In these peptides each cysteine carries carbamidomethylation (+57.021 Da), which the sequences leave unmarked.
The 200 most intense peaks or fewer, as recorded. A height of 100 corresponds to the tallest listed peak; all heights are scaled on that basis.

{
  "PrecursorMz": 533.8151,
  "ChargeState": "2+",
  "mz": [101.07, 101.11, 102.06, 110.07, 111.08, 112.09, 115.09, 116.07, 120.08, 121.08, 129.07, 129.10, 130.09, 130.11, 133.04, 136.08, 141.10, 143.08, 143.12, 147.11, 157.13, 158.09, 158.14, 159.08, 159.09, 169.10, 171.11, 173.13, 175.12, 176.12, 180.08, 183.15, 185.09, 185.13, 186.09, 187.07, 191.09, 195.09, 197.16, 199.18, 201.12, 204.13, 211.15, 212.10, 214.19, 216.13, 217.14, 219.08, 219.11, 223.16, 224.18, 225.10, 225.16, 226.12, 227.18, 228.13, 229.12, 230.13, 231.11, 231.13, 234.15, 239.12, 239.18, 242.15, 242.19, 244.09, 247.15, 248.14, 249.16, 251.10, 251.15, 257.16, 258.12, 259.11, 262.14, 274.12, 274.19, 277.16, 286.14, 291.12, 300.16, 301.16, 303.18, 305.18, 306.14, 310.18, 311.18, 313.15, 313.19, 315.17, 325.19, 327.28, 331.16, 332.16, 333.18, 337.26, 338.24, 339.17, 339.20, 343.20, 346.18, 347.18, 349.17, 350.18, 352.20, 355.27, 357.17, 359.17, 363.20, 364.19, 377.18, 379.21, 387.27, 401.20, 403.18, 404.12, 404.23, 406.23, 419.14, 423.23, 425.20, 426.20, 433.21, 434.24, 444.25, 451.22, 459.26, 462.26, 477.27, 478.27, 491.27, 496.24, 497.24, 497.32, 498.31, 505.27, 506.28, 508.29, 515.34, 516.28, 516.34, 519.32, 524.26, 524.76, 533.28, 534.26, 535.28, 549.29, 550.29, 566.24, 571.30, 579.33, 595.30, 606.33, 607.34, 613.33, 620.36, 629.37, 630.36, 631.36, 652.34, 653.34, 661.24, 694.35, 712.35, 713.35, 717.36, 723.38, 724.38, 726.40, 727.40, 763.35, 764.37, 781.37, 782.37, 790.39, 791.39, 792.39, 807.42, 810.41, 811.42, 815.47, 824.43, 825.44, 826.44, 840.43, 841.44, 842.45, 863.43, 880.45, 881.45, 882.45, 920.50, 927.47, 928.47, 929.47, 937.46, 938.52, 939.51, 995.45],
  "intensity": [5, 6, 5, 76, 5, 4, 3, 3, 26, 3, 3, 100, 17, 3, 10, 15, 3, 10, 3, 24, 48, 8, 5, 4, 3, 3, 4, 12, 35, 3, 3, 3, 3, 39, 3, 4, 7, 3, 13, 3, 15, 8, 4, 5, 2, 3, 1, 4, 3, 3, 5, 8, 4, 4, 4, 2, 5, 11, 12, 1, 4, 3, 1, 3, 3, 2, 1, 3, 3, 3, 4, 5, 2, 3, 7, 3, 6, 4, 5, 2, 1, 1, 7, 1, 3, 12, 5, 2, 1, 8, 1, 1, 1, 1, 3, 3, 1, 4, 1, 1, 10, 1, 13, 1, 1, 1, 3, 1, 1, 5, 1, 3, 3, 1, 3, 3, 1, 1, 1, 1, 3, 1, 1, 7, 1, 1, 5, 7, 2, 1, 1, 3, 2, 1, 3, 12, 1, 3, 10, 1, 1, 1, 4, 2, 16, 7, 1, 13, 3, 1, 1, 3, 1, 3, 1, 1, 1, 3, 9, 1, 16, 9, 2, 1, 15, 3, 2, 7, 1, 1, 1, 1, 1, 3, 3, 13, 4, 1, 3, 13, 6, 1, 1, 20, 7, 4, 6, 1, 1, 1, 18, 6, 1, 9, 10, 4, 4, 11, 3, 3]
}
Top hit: KLLYSLSDK, probability 90%
Modified residues: none; Molecular formula: C49H83N11O15; Monoisotopic mass: 1065.6070 Da; Precursor mass error: +8.1 ppm; Matched intensity: 25%; Protein match: Non-repetitive nucleoporin (NCU04463, Q7RYE4); Location: 352-360; Taxon: Neurospora crassa; Measured neutral mass: 1065.616 Da
Fragment matches:
147.11,y1
262.14,y2
349.17,y3
462.26,y4
549.29,y5
712.35,y6
825.44,y7
938.52,y8
242.19,b2
355.27,b3
920.50,b8
129.10,y1-18
130.09,y1-17
331.16,y3-18
444.25,y4-18
694.35,y6-18
224.18,b2-18
225.16,b2-17
337.26,b3-18
338.24,b3-17
101.11,a1
214.19,a2
327.28,a3
136.08,immonium Y
130.11,y1-18 isotope
350.18,y3 isotope
550.29,y5 isotope
713.35,y6 isotope
826.44,y7 isotope

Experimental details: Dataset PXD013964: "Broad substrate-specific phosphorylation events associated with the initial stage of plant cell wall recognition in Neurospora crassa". Organism of origin: Neurospora crassa. Recorded for this sample: strain: FGSC 2489; genotype: wild type; medium: Vogel's salts, pre-grown on 2% sucrose; treatment: D-xylose; dose: 2 mM; time: 2 minute. Proteolysis was carried out with trypsin. Note that the instrument was Q Exactive.